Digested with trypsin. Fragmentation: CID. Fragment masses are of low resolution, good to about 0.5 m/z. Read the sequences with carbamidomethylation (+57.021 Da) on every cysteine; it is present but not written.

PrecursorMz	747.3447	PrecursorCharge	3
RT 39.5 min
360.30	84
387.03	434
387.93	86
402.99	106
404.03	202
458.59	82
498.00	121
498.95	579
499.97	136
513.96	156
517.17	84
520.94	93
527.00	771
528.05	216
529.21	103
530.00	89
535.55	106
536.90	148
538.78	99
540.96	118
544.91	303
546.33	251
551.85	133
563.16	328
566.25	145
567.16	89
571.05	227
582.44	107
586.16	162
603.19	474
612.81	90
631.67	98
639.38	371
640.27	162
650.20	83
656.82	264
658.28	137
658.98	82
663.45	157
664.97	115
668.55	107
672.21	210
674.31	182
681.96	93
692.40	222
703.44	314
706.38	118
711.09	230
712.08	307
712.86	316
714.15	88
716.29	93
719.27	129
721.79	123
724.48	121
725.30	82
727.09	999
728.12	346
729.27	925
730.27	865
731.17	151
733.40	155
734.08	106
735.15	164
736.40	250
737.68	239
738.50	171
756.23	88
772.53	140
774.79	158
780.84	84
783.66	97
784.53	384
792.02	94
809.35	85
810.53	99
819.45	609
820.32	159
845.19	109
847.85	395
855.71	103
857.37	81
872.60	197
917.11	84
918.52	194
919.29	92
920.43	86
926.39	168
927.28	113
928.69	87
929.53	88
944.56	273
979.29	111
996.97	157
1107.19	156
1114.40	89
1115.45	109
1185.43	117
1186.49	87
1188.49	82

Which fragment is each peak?
360.30 = y3 | 546.33 = y5 | 603.19 = y6 | 674.31 = y7 | 656.82 = y15²⁺ | 692.40 = y16²⁺ | 792.02 = y19²⁺ | 658.28 = b7 | 729.27 = b8 | 857.37 = b10 | 1114.40 = b13 | 1185.43 = b14 | 712.86 = b17²⁺ | 819.45 = b20²⁺ | 847.85 = b21²⁺ | 1186.49 = b14 isotope

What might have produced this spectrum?
VEDGEGAAGAAADAPAAAAAGGEGQR, secure